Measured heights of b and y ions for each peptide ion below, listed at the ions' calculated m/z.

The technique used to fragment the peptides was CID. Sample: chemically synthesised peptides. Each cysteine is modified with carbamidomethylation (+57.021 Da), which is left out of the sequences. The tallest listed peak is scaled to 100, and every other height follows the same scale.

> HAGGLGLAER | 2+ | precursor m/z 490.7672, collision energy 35
175.119 (5) y1
209.103 (39) b2
247.130 (1) b6^2
266.125 (1) b3
273.156 (1) y5^2
304.162 (1) y2
323.146 (2) b4
329.698 (1) y6^2
339.190 (1) b8^2
358.208 (1) y7^2
375.199 (3) y3
422.238 (1) y9^2
436.230 (8) b5
488.283 (1) y4
493.252 (1) b6
545.304 (14) y5
606.336 (3) b7
658.388 (19) y6
677.373 (3) b8
715.410 (11) y7
772.431 (100) y8
806.416 (6) b9
843.468 (37) y9

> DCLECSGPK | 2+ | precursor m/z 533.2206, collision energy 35
244.166 (4) y2
274.628 (1) y5^2
276.065 (43) b2
301.187 (5) y3
388.219 (7) y4
389.149 (18) b3
395.692 (2) y7^2
475.707 (10) y8^2
518.192 (17) b4
548.250 (37) y5
677.292 (80) y6
678.222 (28) b5
765.254 (3) b6
790.376 (100) y7
822.276 (3) b7
919.328 (2) b8

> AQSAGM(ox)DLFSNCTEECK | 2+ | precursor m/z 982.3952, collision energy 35
287.135 (1) b3
307.143 (7) y2
358.172 (1) b4
415.194 (2) b5
436.186 (8) y3
514.195 (1) y8^2
562.229 (4) b6
565.229 (8) y4
644.271 (2) y10^2
666.276 (15) y5
677.256 (7) b7
775.302 (1) y12^2
790.340 (14) b8
803.813 (11) y13^2
826.307 (24) y6
839.331 (17) y14^2
882.847 (46) y15^2
937.408 (28) b9
940.350 (28) y7
1024.440 (7) b10
1027.382 (100) y8
1138.483 (7) b11
1174.450 (74) y9
1287.534 (24) y10
1298.514 (5) b12
1399.562 (3) b13
1402.561 (20) y11
1528.604 (10) b14
1549.597 (5) y12
1606.618 (21) y13
1657.647 (8) b15
1677.655 (6) y14
1764.687 (7) y15
1817.677 (3) b16

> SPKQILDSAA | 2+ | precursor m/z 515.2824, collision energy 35
161.092 (4) y2
185.092 (3) b2
248.124 (5) y3
313.187 (2) b3
334.211 (1) b6^2
363.151 (8) y4
391.724 (6) b7^2
423.240 (1) y8^2
435.240 (29) b8^2
441.246 (3) b4
470.759 (100) b9^2
476.235 (9) y5
554.330 (13) b5
589.319 (1) y6
667.414 (26) b6
717.378 (1) y7
782.441 (19) b7
845.473 (1) y8
869.473 (13) b8
940.510 (1) b9
942.525 (1) y9

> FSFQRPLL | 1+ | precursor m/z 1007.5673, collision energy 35
342.239 (4) y3
382.176 (2) b3
498.340 (3) y4
510.235 (9) b4
626.398 (4) y5
666.336 (100) b5
763.389 (2) b6
773.467 (6) y6
860.499 (3) y7
876.473 (25) b7

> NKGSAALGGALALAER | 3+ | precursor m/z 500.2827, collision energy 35
175.119 (5) y1
188.103 (1) y3^2
229.622 (1) b5^2
243.145 (2) b2
280.164 (1) y5^2
300.167 (1) b3
304.162 (52) y2
321.682 (2) b7^2
336.706 (10) y6^2
350.193 (4) b8^2
372.224 (5) y7^2
375.199 (77) y3
378.704 (5) b9^2
387.199 (1) b4
400.735 (12) y8^2
414.222 (33) b10^2
429.246 (8) y9^2
458.236 (4) b5
470.764 (100) b11^2
485.788 (2) y10^2
488.283 (84) y4
506.283 (11) b12^2
521.306 (1) y11^2
529.273 (7) b6
559.320 (74) y5
562.825 (97) b13^2
598.343 (83) b14^2
600.341 (4) y13^2
628.852 (1) y14^2
642.357 (11) b7
662.865 (26) b15^2
672.404 (21) y6
692.899 (1) y15^2
699.378 (5) b8
743.441 (3) y7
756.400 (5) b9
800.462 (5) y8
827.437 (18) b10
857.484 (4) y9
940.521 (2) b11
1011.558 (2) b12
1041.605 (1) y11